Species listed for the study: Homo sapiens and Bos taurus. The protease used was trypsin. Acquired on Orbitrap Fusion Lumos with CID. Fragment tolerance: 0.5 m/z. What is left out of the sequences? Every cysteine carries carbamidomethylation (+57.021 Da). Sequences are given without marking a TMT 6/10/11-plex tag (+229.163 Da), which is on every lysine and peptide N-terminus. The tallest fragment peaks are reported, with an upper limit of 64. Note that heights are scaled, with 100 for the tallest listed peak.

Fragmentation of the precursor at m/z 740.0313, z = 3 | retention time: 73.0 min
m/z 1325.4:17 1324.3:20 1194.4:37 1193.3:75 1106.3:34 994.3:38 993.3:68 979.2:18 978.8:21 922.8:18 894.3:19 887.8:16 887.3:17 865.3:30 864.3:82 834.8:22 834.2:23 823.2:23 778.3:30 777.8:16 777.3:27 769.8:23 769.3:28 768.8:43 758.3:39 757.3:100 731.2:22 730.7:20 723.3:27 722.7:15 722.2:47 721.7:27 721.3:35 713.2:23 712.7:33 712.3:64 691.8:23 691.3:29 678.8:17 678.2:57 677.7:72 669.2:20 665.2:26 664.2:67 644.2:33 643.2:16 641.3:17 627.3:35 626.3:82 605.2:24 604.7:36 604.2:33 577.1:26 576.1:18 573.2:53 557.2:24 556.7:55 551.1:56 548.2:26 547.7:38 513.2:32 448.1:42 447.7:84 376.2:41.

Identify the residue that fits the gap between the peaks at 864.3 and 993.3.
The gap is 129.0, which matches glutamate (E), residue mass 129.0.

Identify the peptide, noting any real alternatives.
NNDALHMSLESLICESR
P(correct): 99%

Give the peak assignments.
  447.7 b6^2
  513.2 b7^2
  548.2 b8-NH3^2 or b8-H2O^2
  551.1 y4
  556.7 b8^2
  573.2 b3
  644.2 b4
  664.2 y5
  665.2 y5 13C
  669.2 b10-NH3^2 or b10-H2O^2
  677.7 b10^2
  721.3 b11^2
  731.2 y12^2
  757.3 b5
  758.3 b5 13C
  769.3 b12-NH3^2 or b12-H2O^2
  777.3 y6
  778.3 b12^2
  823.2 y14^2
  834.2 b13^2
  864.3 y7
  865.3 y7 13C
  894.3 b6
  978.8 b15^2
  993.3 y8
  994.3 y8 13C
  1106.3 y9
  1193.3 y10
  1194.4 y10 13C

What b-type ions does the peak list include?
b3, b4, b5, b6, b7, b8, b10, b11, b12, b13 and b15.

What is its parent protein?
Unconventional myosin-VI (MYO6, Q9UM54, Homo sapiens), residues 597 to 613; number of other genes with the same peptide: 1.